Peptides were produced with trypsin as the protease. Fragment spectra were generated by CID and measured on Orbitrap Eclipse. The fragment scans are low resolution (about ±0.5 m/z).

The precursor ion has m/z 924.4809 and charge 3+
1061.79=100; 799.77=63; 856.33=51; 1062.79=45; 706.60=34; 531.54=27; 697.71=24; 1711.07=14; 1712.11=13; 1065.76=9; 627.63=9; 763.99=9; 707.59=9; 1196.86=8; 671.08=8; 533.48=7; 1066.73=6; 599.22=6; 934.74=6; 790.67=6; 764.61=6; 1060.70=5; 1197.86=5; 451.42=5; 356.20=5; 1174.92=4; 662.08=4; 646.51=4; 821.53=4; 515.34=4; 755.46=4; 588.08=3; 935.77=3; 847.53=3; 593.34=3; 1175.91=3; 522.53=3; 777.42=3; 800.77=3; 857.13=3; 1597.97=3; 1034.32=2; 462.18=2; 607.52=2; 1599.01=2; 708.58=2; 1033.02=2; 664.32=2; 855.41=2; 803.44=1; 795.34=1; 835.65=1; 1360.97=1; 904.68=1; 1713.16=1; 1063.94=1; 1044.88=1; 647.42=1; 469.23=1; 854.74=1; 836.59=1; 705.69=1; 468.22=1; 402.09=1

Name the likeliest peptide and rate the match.
[+304.2071]-NGMTLLMMGSADALPEEPSAK[+304.2071] 0.99

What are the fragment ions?
1061.79,y7
799.77,b13 2+
856.33,b14 2+
1062.79,y7 isotope
706.60,y4
531.54,y7 2+
697.71,b11-H2O 2+
1711.07,b14
1712.11,b14 isotope
1065.76,b7
627.63,b9 2+
763.99,b12 2+
707.59,y4 isotope
1196.86,b8
671.08,b10 2+
533.48,b7 2+
1066.73,b7 isotope
934.74,b6
790.67,b13-H2O 2+
1197.86,b8 isotope
451.42,y1
1174.92,y8
662.08,b10-H2O 2+
821.53,b5
588.08,y8 2+
935.77,b6 isotope
1175.91,y8 isotope
522.53,y2
1597.97,b13
607.52,b3
1599.01,b13 isotope
835.65,y5
1360.97,y10

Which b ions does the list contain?
b3, b5, b6, b7, b8, b9, b10, b12, b13 and b14.

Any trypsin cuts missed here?
No missed cleavages.

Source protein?
Ubiquitin carboxyl-terminal hydrolase 14 (USP14, P54578), residues 65 to 85.

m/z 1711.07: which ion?
That's b14 at m/z 1711.07, in other words the first 14 residues (NGMTLLMMGSADAL), charge 1+.